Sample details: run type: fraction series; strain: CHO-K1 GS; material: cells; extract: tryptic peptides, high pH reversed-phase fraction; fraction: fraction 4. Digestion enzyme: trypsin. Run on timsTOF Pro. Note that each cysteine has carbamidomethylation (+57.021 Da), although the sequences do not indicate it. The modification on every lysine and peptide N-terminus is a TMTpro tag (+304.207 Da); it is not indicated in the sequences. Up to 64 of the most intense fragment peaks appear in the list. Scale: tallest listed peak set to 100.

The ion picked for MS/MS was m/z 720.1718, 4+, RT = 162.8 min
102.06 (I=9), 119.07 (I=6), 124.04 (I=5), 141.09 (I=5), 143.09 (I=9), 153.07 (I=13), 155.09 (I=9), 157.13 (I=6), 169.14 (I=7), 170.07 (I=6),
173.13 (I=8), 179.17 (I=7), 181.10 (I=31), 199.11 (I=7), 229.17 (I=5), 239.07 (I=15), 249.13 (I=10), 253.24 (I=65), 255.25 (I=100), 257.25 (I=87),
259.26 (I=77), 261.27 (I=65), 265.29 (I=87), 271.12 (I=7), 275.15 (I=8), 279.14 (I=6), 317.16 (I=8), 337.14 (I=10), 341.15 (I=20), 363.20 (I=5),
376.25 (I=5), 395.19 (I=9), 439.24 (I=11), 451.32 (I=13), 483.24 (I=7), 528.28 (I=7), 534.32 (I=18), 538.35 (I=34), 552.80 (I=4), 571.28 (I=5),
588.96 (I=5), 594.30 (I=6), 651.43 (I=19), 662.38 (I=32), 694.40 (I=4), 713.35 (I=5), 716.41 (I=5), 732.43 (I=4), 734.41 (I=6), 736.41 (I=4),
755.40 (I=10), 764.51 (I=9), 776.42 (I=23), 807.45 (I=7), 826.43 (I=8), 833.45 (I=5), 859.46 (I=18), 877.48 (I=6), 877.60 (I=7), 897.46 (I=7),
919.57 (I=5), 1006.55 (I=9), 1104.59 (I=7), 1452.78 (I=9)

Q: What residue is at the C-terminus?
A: Lysine (K).

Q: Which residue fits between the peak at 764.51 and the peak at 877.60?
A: The gap amounts to 113.09; the matching residue is leucine or isoleucine (L/I) at residue mass 113.08.

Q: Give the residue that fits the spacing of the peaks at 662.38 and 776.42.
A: Spacing 114.04 -> asparagine (N), residue mass 114.04.

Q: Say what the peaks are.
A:
- y2, 538.35
- b4, 662.38
- b5, 776.42
- y3, 651.43
- b3, 534.32
- b6-H2O, 859.46
- y1, 451.32
- y4, 764.51
- y5, 877.60
- b8, 1104.59
- b6, 877.48
- b1, 376.25

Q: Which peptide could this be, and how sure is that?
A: AASQNTQVPTVTEGVAAALLLSK
How sure: almost certain, 99%

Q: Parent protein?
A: Translational activator GCN1 (I79_001227, G3GU75), residues 479 to 501; the same sequence is also encoded elsewhere (other genes: 2).

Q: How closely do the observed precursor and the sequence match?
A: Calculated m/z: 720.1690; error: +3.9 ppm.